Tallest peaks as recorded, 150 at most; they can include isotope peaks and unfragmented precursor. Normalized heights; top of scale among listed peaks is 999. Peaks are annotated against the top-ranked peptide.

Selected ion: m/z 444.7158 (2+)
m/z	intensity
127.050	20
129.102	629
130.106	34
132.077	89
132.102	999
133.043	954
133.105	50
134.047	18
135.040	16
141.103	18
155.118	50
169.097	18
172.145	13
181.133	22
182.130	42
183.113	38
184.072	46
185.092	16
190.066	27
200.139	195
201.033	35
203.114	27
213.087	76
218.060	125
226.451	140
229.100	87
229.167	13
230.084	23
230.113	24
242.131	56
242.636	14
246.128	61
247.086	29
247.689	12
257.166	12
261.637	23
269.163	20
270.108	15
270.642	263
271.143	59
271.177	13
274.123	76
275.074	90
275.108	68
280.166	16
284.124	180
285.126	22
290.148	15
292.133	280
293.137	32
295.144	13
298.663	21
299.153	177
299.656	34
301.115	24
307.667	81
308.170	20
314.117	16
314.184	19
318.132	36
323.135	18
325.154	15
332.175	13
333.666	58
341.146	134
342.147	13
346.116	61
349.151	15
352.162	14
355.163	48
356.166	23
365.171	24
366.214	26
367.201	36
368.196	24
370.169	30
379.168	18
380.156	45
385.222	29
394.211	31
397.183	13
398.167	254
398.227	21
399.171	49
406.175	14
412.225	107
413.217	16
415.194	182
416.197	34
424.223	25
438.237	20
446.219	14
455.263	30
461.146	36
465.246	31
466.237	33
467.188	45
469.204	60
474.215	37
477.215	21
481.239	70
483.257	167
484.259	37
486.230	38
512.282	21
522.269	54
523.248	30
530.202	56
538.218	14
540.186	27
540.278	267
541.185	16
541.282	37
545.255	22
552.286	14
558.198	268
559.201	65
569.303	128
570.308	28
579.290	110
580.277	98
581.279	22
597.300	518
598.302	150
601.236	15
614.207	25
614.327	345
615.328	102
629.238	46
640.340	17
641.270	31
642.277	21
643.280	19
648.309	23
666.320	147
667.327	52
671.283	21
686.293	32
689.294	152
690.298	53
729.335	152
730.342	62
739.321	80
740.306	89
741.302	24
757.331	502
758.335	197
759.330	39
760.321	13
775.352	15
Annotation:
- 132.102: y1
- 133.043: imm. C(cam)
- 133.105: y1 isotope
- 134.047: imm. C(cam) isotope
- 141.103: int AP-CO
- 169.097: int AP
- 172.145: a2
- 182.130: b2-H2O
- 183.113: b2-NH3
- 185.092: int PD-CO
- 190.066: int GC(cam)-CO
- 200.139: b2
- 213.087: int PD
- 218.060: int GC(cam)
- 242.131: b5^2+
- 261.637: b6-H2O^2+
- 270.642: b6^2+
- 271.143: b6^2+ isotope
- 274.123: y2-H2O
- 280.166: b3-NH3
- 284.124: int APD
- 285.126: int APD isotope
- 290.148: b7-H2O^2+
- 292.133: y2
- 293.137: y2 isotope
- 299.153: b7^2+
- 299.656: b7^2+ isotope
- 301.115: int DAGG
- 341.146: int PDAG
- 342.147: int PDAG isotope
- 346.116: int AGGC(cam)
- 349.151: y3
- 355.163: int APDA
- 356.166: int APDA isotope
- 379.168: b8^2+
- 394.211: b4-H2O
- 398.167: int PDAGG
- 399.171: int PDAGG isotope
- 406.175: y4
- 455.263: a5
- 465.246: b5-H2O
- 477.215: y5
- 483.257: b5
- 484.259: b5 isotope
- 512.282: a6
- 522.269: b6-H2O
- 523.248: b6-NH3
- 540.278: b6
- 541.282: b6 isotope
- 558.198: int PDAGGC(cam)
- 559.201: int PDAGGC(cam) isotope
- 569.303: a7
- 570.308: a7 isotope
- 579.290: b7-H2O
- 580.277: b7-NH3
- 581.279: b7-NH3 isotope
- 597.300: b7
- 598.302: b7 isotope
- 671.283: y7-H2O
- 689.294: y7
- 690.298: y7 isotope
- 729.335: a8
- 730.342: a8 isotope
- 739.321: b8-H2O
- 740.306: b8-NH3
- 757.331: b8
- 758.335: b8 isotope
Interpretation: KAPDAGGC(cam)L
Conf.: very high, 99%
PTMs: carbamidomethylation on C8
Intensity explained: 66%
Protein: Fibrinogen beta chain (FGB, P02675)
Residues: 88-96

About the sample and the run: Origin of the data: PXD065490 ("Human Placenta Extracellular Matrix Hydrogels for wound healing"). The sample was obtained from Homo sapiens. Conditions of this sample: material: decellularized placental extracellular matrix. Digested with trypsin. MS used: Orbitrap Exploris 480.